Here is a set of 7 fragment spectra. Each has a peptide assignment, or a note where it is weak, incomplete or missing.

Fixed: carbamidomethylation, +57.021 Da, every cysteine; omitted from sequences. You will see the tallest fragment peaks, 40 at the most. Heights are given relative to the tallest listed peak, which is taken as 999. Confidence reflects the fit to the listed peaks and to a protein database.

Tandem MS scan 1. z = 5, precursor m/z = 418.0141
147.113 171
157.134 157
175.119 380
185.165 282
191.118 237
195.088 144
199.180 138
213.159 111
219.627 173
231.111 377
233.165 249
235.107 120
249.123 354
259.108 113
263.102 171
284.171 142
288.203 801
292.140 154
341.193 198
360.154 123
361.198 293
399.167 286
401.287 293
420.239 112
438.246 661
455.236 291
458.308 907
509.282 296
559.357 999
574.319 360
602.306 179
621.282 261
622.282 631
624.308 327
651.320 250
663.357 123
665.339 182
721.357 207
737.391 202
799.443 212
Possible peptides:
- AAFDTDTKHFTLLDAPGHK with an M+1 precursor (90%)
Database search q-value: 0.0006
Fragment ions:
147.113 171 y1
157.134 157 n/a
175.119 380 n/a
185.165 282 n/a
191.118 237 n/a
195.088 144 n/a
199.180 138 n/a
213.159 111 n/a
219.627 173 y4^2
231.111 377 n/a
233.165 249 n/a
235.107 120 n/a
249.123 354 n/a
259.108 113 n/a
263.102 171 n/a
284.171 142 y2
288.203 801 n/a
292.140 154 n/a
341.193 198 y3
360.154 123 n/a
361.198 293 n/a
399.167 286 n/a
401.287 293 n/a
420.239 112 n/a
438.246 661 y4
455.236 291 n/a
458.308 907 n/a
509.282 296 y5
559.357 999 n/a
574.319 360 n/a
602.306 179 n/a
621.282 261 n/a
622.282 631 n/a
624.308 327 y6
651.320 250 n/a
663.357 123 n/a
665.339 182 n/a
721.357 207 n/a
737.391 202 y7
799.443 212 n/a

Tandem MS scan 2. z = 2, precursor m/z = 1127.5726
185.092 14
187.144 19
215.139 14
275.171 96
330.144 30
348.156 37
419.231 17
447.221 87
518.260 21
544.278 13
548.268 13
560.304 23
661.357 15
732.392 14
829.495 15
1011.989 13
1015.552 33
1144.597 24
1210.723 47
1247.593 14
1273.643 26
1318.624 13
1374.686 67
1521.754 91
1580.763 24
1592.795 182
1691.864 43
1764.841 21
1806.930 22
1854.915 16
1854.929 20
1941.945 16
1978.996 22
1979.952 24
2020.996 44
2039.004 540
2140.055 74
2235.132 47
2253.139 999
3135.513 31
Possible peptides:
- ITPSYVAFTEEGERLIGDGAK with an M+1 precursor (99%)
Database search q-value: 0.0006
Fragment ions:
185.092 14 int(PS)
187.144 19 a2
215.139 14 b2
275.171 96 y3
330.144 30 int(PSY-H2O)
348.156 37 int(PSY)
419.231 17 int(VAFT)
447.221 87 y5
518.260 21 int(PSYVA)
544.278 13 b5-H2O
548.268 13 n/a
560.304 23 y6
661.357 15 b6
732.392 14 b7
829.495 15 y8
1011.989 13 n/a
1015.552 33 y10
1144.597 24 y11
1210.723 47 n/a
1247.593 14 n/a
1273.643 26 y12
1318.624 13 n/a
1374.686 67 y13
1521.754 91 y14
1580.763 24 b14
1592.795 182 y15
1691.864 43 y16
1764.841 21 n/a
1806.930 22 b16
1854.915 16 n/a
1854.929 20 y17
1941.945 16 y18
1978.996 22 b18
1979.952 24 n/a
2020.996 44 y19-H2O
2039.004 540 y19
2140.055 74 y20
2235.132 47 n/a
2253.139 999 parent
3135.513 31 n/a

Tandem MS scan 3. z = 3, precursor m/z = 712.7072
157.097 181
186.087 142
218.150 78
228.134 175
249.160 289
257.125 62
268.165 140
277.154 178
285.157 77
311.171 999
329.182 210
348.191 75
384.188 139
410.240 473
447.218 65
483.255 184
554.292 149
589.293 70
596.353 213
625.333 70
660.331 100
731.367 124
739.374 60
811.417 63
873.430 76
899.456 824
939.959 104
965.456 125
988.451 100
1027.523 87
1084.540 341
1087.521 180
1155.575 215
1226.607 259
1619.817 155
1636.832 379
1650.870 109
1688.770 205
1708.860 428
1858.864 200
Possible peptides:
- (carb)-LATVPTGGAVAAGGAPAAAAAGGDAK (90%)
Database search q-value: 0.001
Fragment ions:
157.097 181 b1
186.087 142 int(GGA)
218.150 78 y2
228.134 175 b2
249.160 289 n/a
257.125 62 int(AAGG)
268.165 140 n/a
277.154 178 n/a
285.157 77 int(GGAV)
311.171 999 b3-H2O
329.182 210 b3
348.191 75 n/a
384.188 139 int(PTGGA)
410.240 473 b4-H2O
447.218 65 y5
483.255 184 int(PTGGAV)
554.292 149 n/a
589.293 70 y7
596.353 213 n/a
625.333 70 n/a
660.331 100 y8
731.367 124 y9
739.374 60 n/a
811.417 63 n/a
873.430 76 n/a
899.456 824 y11
939.959 104 n/a
965.456 125 n/a
988.451 100 n/a
1027.523 87 y13
1084.540 341 y14
1087.521 180 n/a
1155.575 215 y15
1226.607 259 y16
1619.817 155 n/a
1636.832 379 n/a
1650.870 109 n/a
1688.770 205 n/a
1708.860 428 y22
1858.864 200 n/a

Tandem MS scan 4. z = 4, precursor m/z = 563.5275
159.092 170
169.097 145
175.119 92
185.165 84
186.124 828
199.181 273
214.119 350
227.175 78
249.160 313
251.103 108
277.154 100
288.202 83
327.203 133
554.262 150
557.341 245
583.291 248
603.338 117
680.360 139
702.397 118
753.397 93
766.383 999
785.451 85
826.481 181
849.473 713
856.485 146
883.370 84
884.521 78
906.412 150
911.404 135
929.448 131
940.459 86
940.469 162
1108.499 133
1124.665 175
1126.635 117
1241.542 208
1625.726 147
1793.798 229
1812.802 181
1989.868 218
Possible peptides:
- NVIIWGN(deam)HSATQYPDVNHGK (70%)
- NVIIWGNHSATQ(deam)YPDVNHGK (10%)
The doubt is over which residue is modified.
Fragment ions for the leading candidate:
159.092 170 Imm-W
169.097 145 n/a
175.119 92 n/a
185.165 84 n/a
186.124 828 a2
199.181 273 n/a
214.119 350 b2
227.175 78 n/a
249.160 313 n/a
251.103 108 n/a
277.154 100 n/a
288.202 83 n/a
327.203 133 b3
554.262 150 n/a
557.341 245 n/a
583.291 248 n/a
603.338 117 n/a
680.360 139 n/a
702.397 118 n/a
753.397 93 n/a
766.383 999 y7
785.451 85 n/a
826.481 181 n/a
849.473 713 n/a
856.485 146 n/a
883.370 84 n/a
884.521 78 n/a
906.412 150 y16^2
911.404 135 n/a
929.448 131 y8
940.459 86 n/a
940.469 162 n/a
1108.499 133 n/a
1124.665 175 n/a
1126.635 117 n/a
1241.542 208 n/a
1625.726 147 y15
1793.798 229 y16-H2O
1812.802 181 n/a
1989.868 218 n/a

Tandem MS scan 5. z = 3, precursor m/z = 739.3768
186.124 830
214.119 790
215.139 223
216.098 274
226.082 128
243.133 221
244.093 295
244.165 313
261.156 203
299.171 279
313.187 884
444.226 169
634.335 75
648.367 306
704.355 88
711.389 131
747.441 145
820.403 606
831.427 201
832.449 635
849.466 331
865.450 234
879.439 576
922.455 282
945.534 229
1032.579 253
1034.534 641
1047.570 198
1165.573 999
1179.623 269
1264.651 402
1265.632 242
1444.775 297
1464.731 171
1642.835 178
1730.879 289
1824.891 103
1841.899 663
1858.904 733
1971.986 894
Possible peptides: unknown

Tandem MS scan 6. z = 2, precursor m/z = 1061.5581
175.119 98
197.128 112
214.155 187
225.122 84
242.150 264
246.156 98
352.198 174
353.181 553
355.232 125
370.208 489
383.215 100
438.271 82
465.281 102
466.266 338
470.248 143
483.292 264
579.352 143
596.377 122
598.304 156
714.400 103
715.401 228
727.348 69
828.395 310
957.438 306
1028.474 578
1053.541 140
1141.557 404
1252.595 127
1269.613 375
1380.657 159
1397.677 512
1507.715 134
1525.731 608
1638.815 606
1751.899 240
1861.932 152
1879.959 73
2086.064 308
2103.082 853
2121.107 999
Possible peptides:
- QIQILQQQLAETEQSHAR with an M+1 precursor (99%)
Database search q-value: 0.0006
Fragment ions:
175.119 98 y1
197.128 112 n/a
214.155 187 a2
225.122 84 b2-NH3
242.150 264 b2
246.156 98 y2
352.198 174 b3-H2O
353.181 553 b3-NH3
355.232 125 int(IQI)
370.208 489 b3
383.215 100 y3
438.271 82 n/a
465.281 102 b4-H2O
466.266 338 b4-NH3
470.248 143 y4
483.292 264 b4
579.352 143 b5-NH3
596.377 122 b5
598.304 156 y5
714.400 103 n/a
715.401 228 n/a
727.348 69 y6
828.395 310 y7
957.438 306 y8
1028.474 578 y9
1053.541 140 n/a
1141.557 404 y10
1252.595 127 y11-NH3
1269.613 375 y11
1380.657 159 y12-NH3
1397.677 512 y12
1507.715 134 y13-H2O
1525.731 608 y13
1638.815 606 y14
1751.899 240 y15
1861.932 152 n/a
1879.959 73 y16
2086.064 308 n/a
2103.082 853 n/a
2121.107 999 parent

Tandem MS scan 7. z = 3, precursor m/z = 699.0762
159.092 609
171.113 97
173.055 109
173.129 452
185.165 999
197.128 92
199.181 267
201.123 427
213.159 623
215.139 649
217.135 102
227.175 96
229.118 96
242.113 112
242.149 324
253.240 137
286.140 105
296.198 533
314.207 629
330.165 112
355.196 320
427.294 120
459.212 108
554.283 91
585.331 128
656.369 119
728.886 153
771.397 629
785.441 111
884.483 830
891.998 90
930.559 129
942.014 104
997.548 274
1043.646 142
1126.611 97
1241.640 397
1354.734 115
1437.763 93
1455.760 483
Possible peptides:
- VLTVLITLDEILDASHTLK with an M+1 precursor (99%)
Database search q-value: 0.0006
Fragment ions:
159.092 609 n/a
171.113 97 n/a
173.055 109 n/a
173.129 452 int(TV-CO)
185.165 999 a2
197.128 92 int(LT-H2O)
199.181 267 int(LI-CO)
201.123 427 int(TV)
213.159 623 b2
215.139 649 int(LT)
217.135 102 n/a
227.175 96 int(LI)
229.118 96 int(LD)
242.113 112 n/a
242.149 324 n/a
253.240 137 n/a
286.140 105 n/a
296.198 533 b3-H2O
314.207 629 b3
330.165 112 int(TLD)
355.196 320 n/a
427.294 120 n/a
459.212 108 n/a
554.283 91 n/a
585.331 128 y5
656.369 119 y6
728.886 153 n/a
771.397 629 y7
785.441 111 n/a
884.483 830 y8
891.998 90 n/a
930.559 129 n/a
942.014 104 n/a
997.548 274 y9
1043.646 142 n/a
1126.611 97 y10
1241.640 397 y11
1354.734 115 y12
1437.763 93 y13-H2O
1455.760 483 y13

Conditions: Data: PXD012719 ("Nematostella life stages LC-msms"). Material from Nematostella vectensis was analysed. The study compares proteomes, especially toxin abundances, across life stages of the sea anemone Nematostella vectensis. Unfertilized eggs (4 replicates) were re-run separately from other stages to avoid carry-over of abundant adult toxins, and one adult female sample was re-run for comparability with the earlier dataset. The proteins underwent trypsin digestion. Measured on Q Exactive. Peaks come from MaxQuant's processed lists, in which most multiply charged fragments are given as 1+.